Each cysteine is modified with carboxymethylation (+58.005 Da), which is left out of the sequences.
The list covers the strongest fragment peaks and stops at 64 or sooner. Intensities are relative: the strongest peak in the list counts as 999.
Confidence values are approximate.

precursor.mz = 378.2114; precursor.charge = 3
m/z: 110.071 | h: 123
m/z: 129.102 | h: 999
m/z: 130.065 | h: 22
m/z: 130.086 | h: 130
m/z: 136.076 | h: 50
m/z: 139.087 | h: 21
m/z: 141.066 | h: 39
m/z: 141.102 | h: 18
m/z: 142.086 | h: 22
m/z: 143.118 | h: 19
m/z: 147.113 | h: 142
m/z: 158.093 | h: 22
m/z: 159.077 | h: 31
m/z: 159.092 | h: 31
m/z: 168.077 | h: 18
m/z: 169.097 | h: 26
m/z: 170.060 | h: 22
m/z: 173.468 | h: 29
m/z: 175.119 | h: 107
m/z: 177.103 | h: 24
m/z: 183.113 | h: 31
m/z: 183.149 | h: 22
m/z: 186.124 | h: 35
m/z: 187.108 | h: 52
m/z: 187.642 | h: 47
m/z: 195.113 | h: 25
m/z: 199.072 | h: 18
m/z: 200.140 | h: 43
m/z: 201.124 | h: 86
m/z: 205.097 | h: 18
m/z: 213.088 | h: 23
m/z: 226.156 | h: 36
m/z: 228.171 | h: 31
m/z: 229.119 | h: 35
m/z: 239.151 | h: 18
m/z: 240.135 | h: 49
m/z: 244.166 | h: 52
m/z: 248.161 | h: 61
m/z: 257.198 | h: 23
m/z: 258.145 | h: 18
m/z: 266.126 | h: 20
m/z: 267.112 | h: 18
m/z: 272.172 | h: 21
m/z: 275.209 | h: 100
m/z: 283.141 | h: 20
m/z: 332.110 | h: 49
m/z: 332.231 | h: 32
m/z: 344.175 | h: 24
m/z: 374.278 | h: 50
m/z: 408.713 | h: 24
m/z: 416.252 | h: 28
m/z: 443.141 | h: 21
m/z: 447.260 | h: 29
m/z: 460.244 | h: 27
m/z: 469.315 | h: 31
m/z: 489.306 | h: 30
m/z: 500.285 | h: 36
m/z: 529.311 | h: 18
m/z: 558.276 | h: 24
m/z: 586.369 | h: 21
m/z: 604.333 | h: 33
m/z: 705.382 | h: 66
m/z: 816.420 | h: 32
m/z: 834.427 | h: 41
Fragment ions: y1-H2O = 129.102, y1-NH3 = 130.086, b3-H2O++ = 141.102, y1 = 147.113, b2-NH3 = 183.113, y3++ = 187.642, b2 = 200.140, y2-H2O = 257.198, y2 = 275.209, TDD internal = 332.110, y3 = 374.278, y7-H2O++ = 408.713, y4 = 489.306, y5 = 604.333, y6 = 705.382, y7-H2O = 816.420, y7 = 834.427
Ranked matches:
* AKVETDDVKK	99%
PTMs: none | Share of listed intensity explained: 55% | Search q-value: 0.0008 | Source protein: CD2-associated protein (CD2AP, Q9Y5K6) | Protein's organism: Homo sapiens | Measured neutral mass: 1131.612 Da | Stretches of unproven order: A1-K2

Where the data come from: Sample species: Homo sapiens. Sample details: material: immortalized podocytes, streptavidin pulldown; treatment: BioID bait Cdc42; genotype: wild type. Digestion protease: trypsin. The experiment used Orbitrap Fusion as its mass spectrometer.